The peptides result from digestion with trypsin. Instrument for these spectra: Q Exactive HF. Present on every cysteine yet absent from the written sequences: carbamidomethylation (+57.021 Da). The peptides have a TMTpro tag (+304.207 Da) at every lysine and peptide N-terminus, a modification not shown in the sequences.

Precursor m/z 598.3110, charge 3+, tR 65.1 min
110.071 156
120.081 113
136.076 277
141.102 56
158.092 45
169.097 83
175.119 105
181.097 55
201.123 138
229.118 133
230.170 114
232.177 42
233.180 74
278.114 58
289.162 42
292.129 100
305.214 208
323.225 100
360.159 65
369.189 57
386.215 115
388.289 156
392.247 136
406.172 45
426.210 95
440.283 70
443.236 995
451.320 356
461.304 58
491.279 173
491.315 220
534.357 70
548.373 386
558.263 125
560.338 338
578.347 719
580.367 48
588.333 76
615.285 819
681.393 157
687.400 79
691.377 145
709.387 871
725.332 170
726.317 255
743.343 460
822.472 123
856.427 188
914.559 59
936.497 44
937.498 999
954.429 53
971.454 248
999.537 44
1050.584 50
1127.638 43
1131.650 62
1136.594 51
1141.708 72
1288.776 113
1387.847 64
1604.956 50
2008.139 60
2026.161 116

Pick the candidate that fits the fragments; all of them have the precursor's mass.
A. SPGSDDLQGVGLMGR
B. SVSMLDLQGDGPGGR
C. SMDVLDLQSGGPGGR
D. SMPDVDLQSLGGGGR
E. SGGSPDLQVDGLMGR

B fits best.

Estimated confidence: 99%
Identified fragments: y1-NH3 = 158.092, y1 = 175.119, int LD-CO = 201.123, int LD = 229.118, y3 = 289.162, intact tag = 305.214, int MLD = 360.159, y4-NH3 = 369.189, y4 = 386.215, b1 = 392.247, y5-NH3 = 426.210, y5 = 443.236, b2 = 491.315, y6 = 558.263, b3-H2O = 560.338, b3 = 578.347, y7 = 615.285, a4 = 681.393, b4-H2O = 691.377, b4 = 709.387, y8-H2O = 725.332, y8-NH3 = 726.317, y8 = 743.343, b5 = 822.472, y9 = 856.427, b6 = 937.498, y10-NH3 = 954.429, y10 = 971.454, b7 = 1050.584